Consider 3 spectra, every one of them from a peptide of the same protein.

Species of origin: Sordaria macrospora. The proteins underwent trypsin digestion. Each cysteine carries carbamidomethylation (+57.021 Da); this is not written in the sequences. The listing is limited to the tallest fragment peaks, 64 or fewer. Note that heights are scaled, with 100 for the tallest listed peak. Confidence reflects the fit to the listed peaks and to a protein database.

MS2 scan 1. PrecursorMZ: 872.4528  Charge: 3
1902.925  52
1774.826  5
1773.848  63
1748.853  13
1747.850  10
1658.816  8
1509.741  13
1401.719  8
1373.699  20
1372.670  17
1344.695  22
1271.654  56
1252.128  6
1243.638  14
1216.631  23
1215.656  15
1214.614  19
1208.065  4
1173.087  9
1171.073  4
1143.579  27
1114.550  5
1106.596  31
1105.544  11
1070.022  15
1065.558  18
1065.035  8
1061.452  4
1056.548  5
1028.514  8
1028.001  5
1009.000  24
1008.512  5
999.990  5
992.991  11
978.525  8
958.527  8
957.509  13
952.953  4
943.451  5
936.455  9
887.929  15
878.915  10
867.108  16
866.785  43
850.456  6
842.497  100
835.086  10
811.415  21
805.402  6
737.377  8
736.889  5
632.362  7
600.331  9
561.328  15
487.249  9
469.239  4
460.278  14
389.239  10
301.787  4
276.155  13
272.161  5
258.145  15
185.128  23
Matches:
#1 LASSQLLHQQHTGAGEDPLATALEK (prob. 0.99)
Assignments:
1902.925  52 (y18)
1774.826  5 (none)
1773.848  63 (b17)
1748.853  13 (y17-NH3)
1747.850  10 (y17-H2O)
1658.816  8 (b16)
1509.741  13 (y15)
1401.719  8 (b13)
1373.699  20 (none)
1372.670  17 (y14)
1344.695  22 (b12)
1271.654  56 (y13)
1252.128  6 (none)
1243.638  14 (b11)
1216.631  23 (none)
1215.656  15 (a11)
1214.614  19 (y12)
1208.065  4 (none)
1173.087  9 (none)
1171.073  4 (none)
1143.579  27 (y11)
1114.550  5 (none)
1106.596  31 (b10)
1105.544  11 (b22-NH3^2+)
1070.022  15 (b21-NH3^2+)
1065.558  18 (none)
1065.035  8 (y20^2+)
1061.452  4 (none)
1056.548  5 (y20-NH3^2+)
1028.514  8 (none)
1028.001  5 (b20^2+)
1009.000  24 (none)
1008.512  5 (y19^2+)
999.990  5 (y19-NH3^2+)
992.991  11 (none)
978.525  8 (b9)
958.527  8 (none)
957.509  13 (y9)
952.953  4 (none)
943.451  5 (y18-NH3^2+)
936.455  9 (none)
887.929  15 (none)
878.915  10 (b17-NH3^2+)
867.108  16 (none)
866.785  43 (precursor-NH3^3+)
850.456  6 (none)
842.497  100 (y8)
835.086  10 (none)
811.415  21 (none)
805.402  6 (none)
737.377  8 (none)
736.889  5 (b14^2+)
632.362  7 (y6)
600.331  9 (b6)
561.328  15 (y5)
487.249  9 (b5)
469.239  4 (b5-H2O)
460.278  14 (y4)
389.239  10 (y3)
301.787  4 (none)
276.155  13 (y2)
272.161  5 (b3)
258.145  15 (y2-H2O)
185.128  23 (b2)

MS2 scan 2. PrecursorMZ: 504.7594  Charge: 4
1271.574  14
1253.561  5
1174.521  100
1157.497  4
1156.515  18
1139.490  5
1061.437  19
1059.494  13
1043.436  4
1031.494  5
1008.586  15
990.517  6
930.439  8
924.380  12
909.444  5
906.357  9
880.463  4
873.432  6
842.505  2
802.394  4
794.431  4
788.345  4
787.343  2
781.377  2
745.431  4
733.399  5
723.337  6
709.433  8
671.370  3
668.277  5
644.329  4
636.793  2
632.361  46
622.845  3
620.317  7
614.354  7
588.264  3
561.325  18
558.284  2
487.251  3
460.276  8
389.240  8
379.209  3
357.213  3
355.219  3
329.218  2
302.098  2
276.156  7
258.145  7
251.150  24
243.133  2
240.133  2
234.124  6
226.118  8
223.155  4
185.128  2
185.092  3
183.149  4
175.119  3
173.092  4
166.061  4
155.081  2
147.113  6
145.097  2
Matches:
#1 LHQQHTGAGEDPLATALEK (prob. 0.99)
Assignments:
1271.574  14 (b12)
1253.561  5 (b12-H2O)
1174.521  100 (b11)
1157.497  4 (b11-NH3)
1156.515  18 (b11-H2O)
1139.490  5 (none)
1061.437  19 (none)
1059.494  13 (b10)
1043.436  4 (none)
1031.494  5 (a10)
1008.586  15 (none)
990.517  6 (none)
930.439  8 (none)
924.380  12 (none)
909.444  5 (none)
906.357  9 (none)
880.463  4 (none)
873.432  6 (b8)
842.505  2 (y8)
802.394  4 (b7)
794.431  4 (none)
788.345  4 (none)
787.343  2 (none)
781.377  2 (none)
745.431  4 (none)
733.399  5 (none)
723.337  6 (none)
709.433  8 (none)
671.370  3 (none)
668.277  5 (none)
644.329  4 (b5)
636.793  2 (none)
632.361  46 (y6)
622.845  3 (none)
620.317  7 (none)
614.354  7 (y6-H2O)
588.264  3 (none)
561.325  18 (y5)
558.284  2 (none)
487.251  3 (none)
460.276  8 (y4)
389.240  8 (y3)
379.209  3 (b3)
357.213  3 (LATA internal)
355.219  3 (none)
329.218  2 (none)
302.098  2 (GED internal)
276.156  7 (y2)
258.145  7 (y2-H2O)
251.150  24 (b2)
243.133  2 (LE internal)
240.133  2 (none)
234.124  6 (none)
226.118  8 (none)
223.155  4 (a2)
185.128  2 (LA internal)
185.092  3 (none)
183.149  4 (none)
175.119  3 (none)
173.092  4 (AT internal)
166.061  4 (none)
155.081  2 (AT-H2O internal)
147.113  6 (y1)
145.097  2 (AT-CO internal)

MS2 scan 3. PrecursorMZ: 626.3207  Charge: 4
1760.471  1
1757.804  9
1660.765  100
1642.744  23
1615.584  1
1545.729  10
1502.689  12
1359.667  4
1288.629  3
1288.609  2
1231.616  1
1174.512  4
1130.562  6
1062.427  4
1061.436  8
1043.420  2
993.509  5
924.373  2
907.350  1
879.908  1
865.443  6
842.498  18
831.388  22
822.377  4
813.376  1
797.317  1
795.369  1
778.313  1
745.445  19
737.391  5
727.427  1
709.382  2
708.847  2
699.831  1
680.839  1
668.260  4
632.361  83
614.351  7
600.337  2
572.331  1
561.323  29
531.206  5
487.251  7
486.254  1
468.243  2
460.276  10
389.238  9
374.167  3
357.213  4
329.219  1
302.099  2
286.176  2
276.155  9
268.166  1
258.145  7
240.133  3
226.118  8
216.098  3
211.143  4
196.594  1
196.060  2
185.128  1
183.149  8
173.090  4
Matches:
#1 ASSQLLHQQHTGAGEDPLATALEK (prob. 0.99)
Assignments:
1760.471  1 (none)
1757.804  9 (b17)
1660.765  100 (b16)
1642.744  23 (b16-H2O)
1615.584  1 (none)
1545.729  10 (b15)
1502.689  12 (none)
1359.667  4 (b13)
1288.629  3 (b12)
1288.609  2 (none)
1231.616  1 (b11)
1174.512  4 (none)
1130.562  6 (b10)
1062.427  4 (none)
1061.436  8 (none)
1043.420  2 (none)
993.509  5 (b9)
924.373  2 (none)
907.350  1 (none)
879.908  1 (none)
865.443  6 (b8)
842.498  18 (y8)
831.388  22 (none)
822.377  4 (b16-NH3^2+)
813.376  1 (none)
797.317  1 (none)
795.369  1 (none)
778.313  1 (none)
745.445  19 (y7)
737.391  5 (b7)
727.427  1 (y7-H2O)
709.382  2 (none)
708.847  2 (b14^2+)
699.831  1 (none)
680.839  1 (none)
668.260  4 (none)
632.361  83 (y6)
614.351  7 (y6-H2O)
600.337  2 (b6)
572.331  1 (none)
561.323  29 (y5)
531.206  5 (none)
487.251  7 (b5)
486.254  1 (none)
468.243  2 (none)
460.276  10 (y4)
389.238  9 (y3)
374.167  3 (b4)
357.213  4 (LATA internal)
329.219  1 (none)
302.099  2 (GED internal)
286.176  2 (LAT internal)
276.155  9 (y2)
268.166  1 (LAT-H2O internal)
258.145  7 (y2-H2O)
240.133  3 (none)
226.118  8 (none)
216.098  3 (SQ internal)
211.143  4 (PL internal)
196.594  1 (none)
196.060  2 (none)
185.128  1 (LA internal)
183.149  8 (PL-CO internal)
173.090  4 (none)

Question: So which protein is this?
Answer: BAR domain-containing protein (SMACR_12585, A0A8S9A0N5).

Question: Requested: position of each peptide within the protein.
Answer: LASSQLLHQQHTGAGEDPLATALEK (134-158), ASSQLLHQQHTGAGEDPLATALEK (135-158), LHQQHTGAGEDPLATALEK (140-158).

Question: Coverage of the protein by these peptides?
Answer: 25 of 319 residues, which is 8%.